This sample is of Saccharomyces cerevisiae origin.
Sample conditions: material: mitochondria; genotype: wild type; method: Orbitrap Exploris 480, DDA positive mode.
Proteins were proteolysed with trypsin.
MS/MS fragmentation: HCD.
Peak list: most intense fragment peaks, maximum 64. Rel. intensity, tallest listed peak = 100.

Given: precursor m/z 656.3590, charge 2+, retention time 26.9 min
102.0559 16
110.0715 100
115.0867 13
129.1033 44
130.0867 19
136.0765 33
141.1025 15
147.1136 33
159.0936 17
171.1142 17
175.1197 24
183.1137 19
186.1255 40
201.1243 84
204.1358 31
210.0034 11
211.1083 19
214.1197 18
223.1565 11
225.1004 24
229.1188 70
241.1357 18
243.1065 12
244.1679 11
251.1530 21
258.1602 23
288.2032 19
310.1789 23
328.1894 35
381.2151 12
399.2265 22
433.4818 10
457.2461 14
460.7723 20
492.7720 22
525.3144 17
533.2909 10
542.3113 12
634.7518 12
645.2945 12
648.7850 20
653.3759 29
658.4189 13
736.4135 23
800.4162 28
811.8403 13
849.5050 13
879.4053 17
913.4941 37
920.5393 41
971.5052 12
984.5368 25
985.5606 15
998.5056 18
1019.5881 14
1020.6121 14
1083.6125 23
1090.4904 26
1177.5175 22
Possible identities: {"EVVALM(+15.99)GAHALGK": "firm, 99%"}
Elemental formula: C57H98N16O17S; Monoisotopic mass: 1310.7017 Da; Mass error: +1.4 ppm; Intensity explained: 63%; Bond coverage: 8 of 12; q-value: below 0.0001; Protein: Cytochrome c peroxidase, mitochondrial (CCP1, P00431); Position in protein: 234-246
Peak identities: 102.0559 a1, 110.0715 imm(H), 129.1033 y1-H2O, 130.0867 y1-NH3, 147.1136 y1, 171.1142 VA internal, 186.1255 y2-H2O, 201.1243 a2, 204.1358 y2, 211.1083 b2-H2O, 229.1188 b2, 310.1789 b3-H2O, 328.1894 b3, 381.2151 b4-H2O, 399.2265 b4, 457.2461 y9^2, 460.7723 y10-CH4SO^2, 492.7720 y10^2, 525.3144 y5, 542.3113 y11^2, 653.3759 y7, 736.4135 y8-CH4SO, 800.4162 y8, 849.5050 y9-CH4SO, 913.4941 y9, 920.5393 y10-CH4SO, 984.5368 y10, 1083.6125 y11